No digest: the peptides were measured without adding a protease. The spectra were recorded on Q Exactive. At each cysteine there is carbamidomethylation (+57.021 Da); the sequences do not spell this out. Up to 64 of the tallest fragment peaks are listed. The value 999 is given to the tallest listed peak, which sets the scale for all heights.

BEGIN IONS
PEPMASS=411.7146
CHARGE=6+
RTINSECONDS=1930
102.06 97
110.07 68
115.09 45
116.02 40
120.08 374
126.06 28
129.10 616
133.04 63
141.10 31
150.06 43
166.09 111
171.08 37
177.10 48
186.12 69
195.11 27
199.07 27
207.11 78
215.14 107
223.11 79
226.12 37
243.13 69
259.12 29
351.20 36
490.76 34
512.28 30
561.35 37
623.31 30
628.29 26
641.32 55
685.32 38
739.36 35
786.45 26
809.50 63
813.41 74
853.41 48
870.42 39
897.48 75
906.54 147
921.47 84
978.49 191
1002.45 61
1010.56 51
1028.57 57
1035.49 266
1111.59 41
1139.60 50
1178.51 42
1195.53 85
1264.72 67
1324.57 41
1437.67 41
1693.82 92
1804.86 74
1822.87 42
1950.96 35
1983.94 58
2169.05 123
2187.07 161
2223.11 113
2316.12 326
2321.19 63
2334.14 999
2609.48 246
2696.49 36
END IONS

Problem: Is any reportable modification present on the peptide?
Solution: No modification to report.

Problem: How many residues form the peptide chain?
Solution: Its length is 23 residues.

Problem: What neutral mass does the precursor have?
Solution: 2464.244 Da, found by subtracting 1.00728 from the m/z and multiplying the difference by 6.

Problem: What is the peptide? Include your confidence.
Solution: IESGKKEGAKLECGGGRWGNKGF, probability 90%

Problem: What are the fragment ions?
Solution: 102.06 immonium E, 120.08 immonium F, 133.04 immonium C(cam), 166.09 y1, 186.12 internal-GK, 215.14 a2, 223.11 y2, 243.13 b2, 351.20 y3, 921.47 y8, 978.49 y9, 1010.56 b10-H2O, 1028.57 b10, 1178.51 y11-NH3, 1195.53 y11, 1324.57 y12, 1437.67 y13, 1693.82 y16, 1804.86 y17-H2O, 1822.87 y17, 1950.96 y18, 2223.11 y21, 2334.14 y22-H2O

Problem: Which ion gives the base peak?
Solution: For m/z 2334.14, the assignment is y22-H2O: the last 22 residues (ESGKKEGAKLECGGGRWGNKGF), charge 1+ after loss of water.

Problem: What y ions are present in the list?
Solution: y1, y2, y3, y8, y9, y11, y12, y13, y16, y17, y18 and y21.

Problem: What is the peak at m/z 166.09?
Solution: The peak at m/z 166.09 comes from y1, that is, the last residue (F), charge 1+.